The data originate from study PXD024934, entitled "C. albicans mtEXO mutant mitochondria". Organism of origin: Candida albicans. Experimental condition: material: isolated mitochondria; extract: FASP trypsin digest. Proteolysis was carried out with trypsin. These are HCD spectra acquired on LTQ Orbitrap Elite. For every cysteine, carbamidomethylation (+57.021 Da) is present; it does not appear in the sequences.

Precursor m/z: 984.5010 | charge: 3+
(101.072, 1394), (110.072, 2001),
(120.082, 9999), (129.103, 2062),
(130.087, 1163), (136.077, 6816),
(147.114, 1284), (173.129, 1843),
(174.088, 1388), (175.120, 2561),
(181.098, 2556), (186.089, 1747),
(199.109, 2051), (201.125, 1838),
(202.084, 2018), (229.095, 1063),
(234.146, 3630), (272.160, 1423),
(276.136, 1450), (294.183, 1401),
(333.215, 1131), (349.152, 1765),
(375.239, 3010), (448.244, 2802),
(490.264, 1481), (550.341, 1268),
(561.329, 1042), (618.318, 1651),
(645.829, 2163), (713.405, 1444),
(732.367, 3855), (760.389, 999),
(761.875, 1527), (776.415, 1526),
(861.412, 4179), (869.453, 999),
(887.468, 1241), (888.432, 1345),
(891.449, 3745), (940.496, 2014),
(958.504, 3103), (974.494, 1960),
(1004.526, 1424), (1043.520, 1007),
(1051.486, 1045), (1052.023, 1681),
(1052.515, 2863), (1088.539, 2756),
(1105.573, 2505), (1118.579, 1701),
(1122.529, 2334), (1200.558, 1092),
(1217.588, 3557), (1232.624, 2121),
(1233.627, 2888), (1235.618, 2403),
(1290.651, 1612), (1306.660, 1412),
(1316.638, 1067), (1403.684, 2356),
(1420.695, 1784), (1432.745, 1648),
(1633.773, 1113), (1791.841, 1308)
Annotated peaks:
  147.114 y1+
  234.146 y2+
  333.215 y3+
  448.244 y4+
  561.329 y5+
  776.415 y7+
  891.449 y8+
  1004.526 y9+
  1118.579 y10+
  1232.624 y11+
  1432.745 y13+
  202.084 b2+
  349.152 b3+
  888.432 b8+
  1051.486 b9+
  1122.529 b10+
  1235.618 b11+
  618.318 b11++
  1306.660 b12+
  1420.695 b13+
  760.389 b14++
  974.494 b18++
  1088.539 b20++
  129.103 y1-H2O+
  130.087 y1-NH3+
  272.160 y5-H2O++
  1217.588 b11-H2O+
  1403.684 b13-NH3+
  174.088 a2+
  173.129 int SL-CO
  186.089 int AN
  201.125 int SL
  229.095 int NN
  110.072 immonium H
  120.082 immonium F
  136.077 immonium Y
  1233.627 y11+ isotope
Candidate: NSFSTTLHYALANVSLNNIDNTIDVSK (prob. 99%)
Mods: none
Monoisotopic mass: 2950.4672 Da
Precursor error: +4.7 ppm
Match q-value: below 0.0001
Source protein: Large ribosomal subunit protein mL38 (CAALFM_C203560CA, Q5AHD3)
Residues: 252-278
Neutral mass: 2950.481 Da
Residues the ladder does not order: N1-S2, S4-H8, S15-L16, N21-T22